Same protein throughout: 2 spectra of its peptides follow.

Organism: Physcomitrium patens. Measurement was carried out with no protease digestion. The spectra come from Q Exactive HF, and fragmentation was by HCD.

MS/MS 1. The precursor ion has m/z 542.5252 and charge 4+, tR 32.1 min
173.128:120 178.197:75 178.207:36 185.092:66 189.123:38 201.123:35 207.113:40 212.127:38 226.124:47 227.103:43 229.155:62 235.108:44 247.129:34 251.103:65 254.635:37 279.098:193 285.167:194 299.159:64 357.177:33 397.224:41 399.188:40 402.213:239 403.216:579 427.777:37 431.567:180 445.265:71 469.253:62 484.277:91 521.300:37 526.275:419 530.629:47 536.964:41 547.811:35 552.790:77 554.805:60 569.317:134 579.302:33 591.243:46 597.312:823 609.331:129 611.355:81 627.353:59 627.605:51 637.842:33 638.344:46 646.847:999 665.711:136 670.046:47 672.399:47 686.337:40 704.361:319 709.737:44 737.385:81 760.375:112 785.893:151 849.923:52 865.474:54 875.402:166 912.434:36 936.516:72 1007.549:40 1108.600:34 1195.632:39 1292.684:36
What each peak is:
646.847	y13 2+
597.312	b6
526.275	b5
704.361	y14 2+
285.167	b2
279.098	int YD
431.567	y13 3+
875.402	b8
785.893	y15 2+
569.317	a6
760.375	b7
737.385	y7
936.516	y9
185.092	int PS
251.103	int YD-CO
299.159	b6 2+
469.253	b4
554.805	y11 2+
865.474	y8
849.923	y17 2+
226.124	b4-H2O 2+
638.344	y13-H2O 2+ iso1
591.243	int PSGAYD
235.108	int AY
1007.549	y10
207.113	int AY-CO
1195.632	y12
189.123	y2
254.635	b5-H2O 2+
1292.684	y13
1108.600	y11
579.302	b6-H2O
637.842	y13-H2O 2+
357.177	int PSTA
Rank 1: RQPSGAYDPSTAAKTDKGFLG
Reliability: almost certain

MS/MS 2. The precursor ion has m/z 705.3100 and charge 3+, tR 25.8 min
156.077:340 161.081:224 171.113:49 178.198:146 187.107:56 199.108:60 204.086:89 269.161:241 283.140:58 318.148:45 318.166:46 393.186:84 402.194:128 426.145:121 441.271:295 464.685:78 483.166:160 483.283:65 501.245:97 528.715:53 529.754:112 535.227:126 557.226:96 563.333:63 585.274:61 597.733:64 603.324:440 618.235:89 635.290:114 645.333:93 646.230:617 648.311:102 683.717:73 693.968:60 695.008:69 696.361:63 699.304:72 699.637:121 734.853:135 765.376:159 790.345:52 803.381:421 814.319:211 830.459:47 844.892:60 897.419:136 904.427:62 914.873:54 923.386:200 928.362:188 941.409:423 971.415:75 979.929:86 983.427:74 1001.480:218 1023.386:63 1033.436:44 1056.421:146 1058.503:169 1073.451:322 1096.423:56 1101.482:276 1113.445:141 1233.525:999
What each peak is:
646.230	b5
803.381	y7
156.077	y1
269.161	y2
1001.480	y9
814.319	b7
923.386	b17 2+
928.362	b8
1058.503	y10
483.166	b4
1056.421	b9
1113.445	b10
734.853	y14 2+
402.194	y7 2+
535.227	int PAHND
699.637	p-NH3 3+
426.145	b3
635.290	y5
529.754	y10 2+
648.311	int PAHNDI
501.245	y9 2+
557.226	b10 2+
618.235	a5
979.929	b18 2+
393.186	y7-H2O 2+
464.685	b8 2+
971.415	b18-NH3 2+
699.304	p-H2O 3+
904.427	y8
585.274	y11-NH3 2+
844.892	y16 2+
199.108	int PT
283.140	int PAN
1096.423	b10-NH3
914.873	b17-NH3 2+
528.715	b9 2+
171.113	int PT-CO
318.148	y5 2+
Rank 1: [Acetyl]-MDHGYPANQGPTPAHNDIH
Reliability: almost certain

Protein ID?
GRAM domain-containing protein (LOC112274821, A0A2K1IMD1).

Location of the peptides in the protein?
MDHGYPANQGPTPAHNDIH (1-19), RQPSGAYDPSTAAKTDKGFLG (128-148).

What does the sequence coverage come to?
Residues covered: 40; residues in the protein: 433; coverage: 9%.